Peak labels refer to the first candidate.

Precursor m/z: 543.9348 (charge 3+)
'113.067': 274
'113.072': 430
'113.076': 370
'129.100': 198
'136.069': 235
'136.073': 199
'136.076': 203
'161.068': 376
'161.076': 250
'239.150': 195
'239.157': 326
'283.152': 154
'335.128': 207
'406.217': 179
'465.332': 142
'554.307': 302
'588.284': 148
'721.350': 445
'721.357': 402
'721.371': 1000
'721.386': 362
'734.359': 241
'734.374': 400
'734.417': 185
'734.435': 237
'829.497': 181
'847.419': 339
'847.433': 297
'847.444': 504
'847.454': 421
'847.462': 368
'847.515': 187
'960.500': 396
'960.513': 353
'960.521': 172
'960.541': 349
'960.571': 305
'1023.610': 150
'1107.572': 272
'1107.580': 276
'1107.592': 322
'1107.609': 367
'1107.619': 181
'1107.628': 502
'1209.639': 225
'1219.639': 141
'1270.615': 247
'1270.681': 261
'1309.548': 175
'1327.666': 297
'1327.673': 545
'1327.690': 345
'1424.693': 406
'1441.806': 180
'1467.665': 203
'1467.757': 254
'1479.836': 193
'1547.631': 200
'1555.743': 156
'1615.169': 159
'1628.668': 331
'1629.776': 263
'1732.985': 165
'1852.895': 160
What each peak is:
136.076	imm Y
161.076	a2
554.307	y9(2+)
588.284	y5-NH3
721.371	y12(2+)
734.359	y6
847.444	y7
960.521	y8
1107.592	y9
1270.681	y10
1327.690	y11
1424.693	y12-NH3
1555.743	y13-NH3
1629.776	parent
Putative peptide: GMNGYFLIERGKNM
How sure: 99%
Modifications: none; Chemical formula: C71H112N20O20S2; Calculated monoisotopic mass: 1628.7803 Da; Intensity explained: 25%; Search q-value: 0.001; Taxon: Homo sapiens; Measured neutral mass: 1628.783 Da; Residues whose order the peaks leave open: G1-M2, E9-M14

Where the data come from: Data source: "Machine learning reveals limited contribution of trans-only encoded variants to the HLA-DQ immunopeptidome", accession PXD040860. The analysed material came from Homo sapiens. Sample conditions: run type: fraction series; strain: IHW09013; material: HLA-homozygous B lymphoblastoid cells; medium: RPMI with 15% fetal bovine serum and sodium pyruvate; extract: HLA-DQ-bound peptides (SPVL3 antibody affinity eluate); fraction: RP-HPLC fraction 22. Sample preparation did not include digestion with a protease. Recorded on TripleTOF 5600.